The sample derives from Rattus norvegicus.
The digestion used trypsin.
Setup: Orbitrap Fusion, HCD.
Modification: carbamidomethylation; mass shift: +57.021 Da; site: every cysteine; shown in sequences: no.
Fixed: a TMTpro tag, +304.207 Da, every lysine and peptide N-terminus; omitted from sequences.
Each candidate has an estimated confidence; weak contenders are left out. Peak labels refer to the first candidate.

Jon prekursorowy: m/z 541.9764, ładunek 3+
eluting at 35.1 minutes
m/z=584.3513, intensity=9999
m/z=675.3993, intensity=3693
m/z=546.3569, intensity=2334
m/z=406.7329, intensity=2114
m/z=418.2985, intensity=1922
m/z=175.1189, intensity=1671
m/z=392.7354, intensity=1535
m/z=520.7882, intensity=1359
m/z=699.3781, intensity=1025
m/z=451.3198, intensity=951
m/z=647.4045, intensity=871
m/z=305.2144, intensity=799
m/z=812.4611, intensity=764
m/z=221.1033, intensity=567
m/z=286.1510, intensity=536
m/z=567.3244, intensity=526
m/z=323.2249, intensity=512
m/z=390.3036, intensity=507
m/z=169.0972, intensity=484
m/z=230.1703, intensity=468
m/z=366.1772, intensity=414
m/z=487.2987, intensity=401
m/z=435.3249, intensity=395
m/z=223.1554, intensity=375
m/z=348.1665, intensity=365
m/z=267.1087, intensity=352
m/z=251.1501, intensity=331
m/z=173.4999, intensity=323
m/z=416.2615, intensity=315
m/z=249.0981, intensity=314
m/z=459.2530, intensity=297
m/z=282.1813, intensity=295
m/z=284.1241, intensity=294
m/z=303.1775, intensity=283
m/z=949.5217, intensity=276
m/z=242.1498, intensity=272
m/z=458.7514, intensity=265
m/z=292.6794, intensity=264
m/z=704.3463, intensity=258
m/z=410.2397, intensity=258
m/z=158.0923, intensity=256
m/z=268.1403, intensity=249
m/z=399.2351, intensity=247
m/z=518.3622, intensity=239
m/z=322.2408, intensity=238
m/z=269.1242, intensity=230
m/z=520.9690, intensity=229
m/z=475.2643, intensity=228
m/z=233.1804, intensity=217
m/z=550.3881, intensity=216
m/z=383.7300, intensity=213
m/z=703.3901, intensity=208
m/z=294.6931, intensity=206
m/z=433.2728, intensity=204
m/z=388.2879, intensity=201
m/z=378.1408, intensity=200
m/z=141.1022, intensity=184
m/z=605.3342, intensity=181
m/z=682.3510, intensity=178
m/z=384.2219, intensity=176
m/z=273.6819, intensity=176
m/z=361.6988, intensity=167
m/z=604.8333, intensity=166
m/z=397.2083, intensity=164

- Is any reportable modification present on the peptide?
  No modification to report.

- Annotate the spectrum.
  175.1189 = y1 +R, 303.1775 = y2 +Q, 416.2615 = y3 +L, 487.2987 = y4 +A, 584.3513 = y5 +P, 292.6794 = y5++, 699.3781 = y6 +D, 949.5217 = y8 +HL, 475.2643 = y8++, 418.2985 = b1 +L, 546.3569 = b2 +Q, 675.3993 = b3 +E, 812.4611 = b4 +H, 406.7329 = b4++, 520.7882 = b6++ +LD, 604.8333 = b8++ +PA, 158.0923 = y1-NH3, 286.1510 = y2-NH3, 399.2351 = y3-NH3, 567.3244 = y5-NH3, 682.3510 = y6-NH3, 390.3036 = a1, 518.3622 = a2, 647.4045 = a3, 141.1022 = int(PA-CO), 169.0972 = int(PA), 223.1554 = int(HL-CO), 242.1498 = int(LQ), 249.0981 = int(EH-H2O), 251.1501 = int(HL), 267.1087 = int(EH), 282.1813 = int(PAL), 284.1241 = int(DPA), 366.1772 = int(HLD), 397.2083 = int(LDPA), 410.2397 = int(PALQ), 305.2144 = whole tag, 605.3342 = b8++ 13C

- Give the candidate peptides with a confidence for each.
  LQEHLDPALQR
Reliability: firm

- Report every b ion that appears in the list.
  b1, b2, b3, b4, b6 and b8.

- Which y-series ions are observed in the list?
  y1, y2, y3, y4, y5, y6 and y8.